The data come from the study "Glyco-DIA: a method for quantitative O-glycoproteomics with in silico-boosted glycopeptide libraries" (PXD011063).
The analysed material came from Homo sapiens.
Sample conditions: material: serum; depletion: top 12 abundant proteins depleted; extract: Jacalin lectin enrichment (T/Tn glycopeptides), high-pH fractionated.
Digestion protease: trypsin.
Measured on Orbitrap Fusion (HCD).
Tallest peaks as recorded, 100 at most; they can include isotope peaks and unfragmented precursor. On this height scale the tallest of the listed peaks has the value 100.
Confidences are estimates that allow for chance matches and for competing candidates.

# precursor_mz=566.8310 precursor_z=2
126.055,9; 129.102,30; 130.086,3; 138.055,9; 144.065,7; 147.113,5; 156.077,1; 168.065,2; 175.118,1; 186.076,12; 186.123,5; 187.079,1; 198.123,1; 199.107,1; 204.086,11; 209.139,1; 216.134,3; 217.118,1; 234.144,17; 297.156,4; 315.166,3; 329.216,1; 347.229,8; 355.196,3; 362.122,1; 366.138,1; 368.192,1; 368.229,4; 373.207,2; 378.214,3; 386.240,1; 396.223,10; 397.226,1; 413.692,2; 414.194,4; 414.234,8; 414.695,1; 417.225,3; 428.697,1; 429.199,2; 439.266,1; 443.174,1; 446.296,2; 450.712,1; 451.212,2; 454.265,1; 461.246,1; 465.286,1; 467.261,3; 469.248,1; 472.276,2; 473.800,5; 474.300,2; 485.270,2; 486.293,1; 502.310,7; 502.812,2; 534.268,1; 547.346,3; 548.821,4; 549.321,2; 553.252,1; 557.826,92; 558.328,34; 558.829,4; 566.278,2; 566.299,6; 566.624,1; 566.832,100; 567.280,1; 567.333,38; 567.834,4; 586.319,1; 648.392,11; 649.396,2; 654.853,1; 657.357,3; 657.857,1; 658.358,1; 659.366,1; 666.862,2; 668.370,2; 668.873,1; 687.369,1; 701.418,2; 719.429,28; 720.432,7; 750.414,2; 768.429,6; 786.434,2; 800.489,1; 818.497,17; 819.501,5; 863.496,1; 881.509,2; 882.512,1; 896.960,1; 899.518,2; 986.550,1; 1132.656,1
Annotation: 147.113 y1 +K | 234.144 y2 +S | 347.229 y3 +I | 446.296 y4 +V | 547.346 y5 +T | 648.392 y6 +T | 719.429 y7 +A | 818.497 y8 +V | 473.800 y9(2+) +K | 502.310 y10(2+) +G | 315.166 b3 +EGK | 414.234 b4 +V | 485.270 b5 +A | 586.319 b6 +T | 687.369 b7 +T | 786.434 b8 +V | 899.518 b9 +I | 986.550 b10 +S | 129.102 y1-H2O | 130.086 y1-NH3 | 216.134 y2-H2O | 217.118 y2-NH3 | 329.216 y3-H2O | 701.418 y7-H2O | 800.489 y8-H2O | 465.286 y9-NH3(2+) | 297.156 b3-H2O | 396.223 b4-H2O | 467.261 b5-H2O | 768.429 b8-H2O | 881.509 b9-H2O | 386.240 a4 | 558.328 a6 | 557.826 precursor-H2O(2+) | 566.832 precursor(2+) | 1132.656 precursor | 186.123 int(GK) | 373.207 int(VATT) | 397.226 b4-H2O iso1 | 474.300 y9(2+) iso1 | 502.812 y10(2+) iso1 | 567.333 precursor(2+) iso1 | 567.834 precursor(2+) iso2 | 649.396 y6 iso1 | 720.432 y7 iso1 | 819.501 y8 iso1 | 882.512 b9-H2O iso1
Suggested sequence: EGKVATTVISK (99%)
PTMs: none; Elemental formula: C49H89N13O17; Backbone bonds with an ion: 10 of 10; Protein: Plasma protease C1 inhibitor (SERPING1, P05155); Position in protein: 42-52; Specificity: one end was not made by the enzyme; Residues whose order the peaks leave open: none